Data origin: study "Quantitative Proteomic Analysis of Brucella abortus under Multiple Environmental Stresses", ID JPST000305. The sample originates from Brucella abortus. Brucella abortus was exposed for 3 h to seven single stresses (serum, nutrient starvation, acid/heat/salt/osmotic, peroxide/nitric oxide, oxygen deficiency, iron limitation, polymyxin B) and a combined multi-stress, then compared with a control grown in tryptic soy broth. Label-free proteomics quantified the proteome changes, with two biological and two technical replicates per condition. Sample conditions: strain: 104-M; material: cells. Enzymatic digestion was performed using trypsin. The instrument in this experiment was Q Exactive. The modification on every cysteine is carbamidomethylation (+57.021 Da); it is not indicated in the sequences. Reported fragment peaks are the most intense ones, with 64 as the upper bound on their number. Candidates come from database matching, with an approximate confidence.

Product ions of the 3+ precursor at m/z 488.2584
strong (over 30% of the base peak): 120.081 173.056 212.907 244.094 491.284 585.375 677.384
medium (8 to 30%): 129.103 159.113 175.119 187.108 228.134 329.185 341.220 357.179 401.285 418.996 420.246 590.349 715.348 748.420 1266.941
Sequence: DGAIINMASVASSVK (confidence 0.99)
Modified residues: none
Formula: C61H107N17O22S
Calculated monoisotopic mass: 1461.7497 Da
Mass error: +2.5 ppm
Bonds covered: 8 of 14
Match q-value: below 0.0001
Species: Brucella abortus
Precursor neutral mass: 1461.753 Da
Order not fixed by the main ion series: D1-G2, I5-M7, S12-K15
Marked peaks:
mz,ion
677.384,y7
244.094,b3
491.284,y5
173.056,b2
748.420,y8
420.246,y4
590.349,y6
357.179,b4
228.134,internal IN
715.348,b7
341.220,internal IIN
159.113,internal SV-CO
187.108,internal SV
329.185,a4
129.103,y1-H2O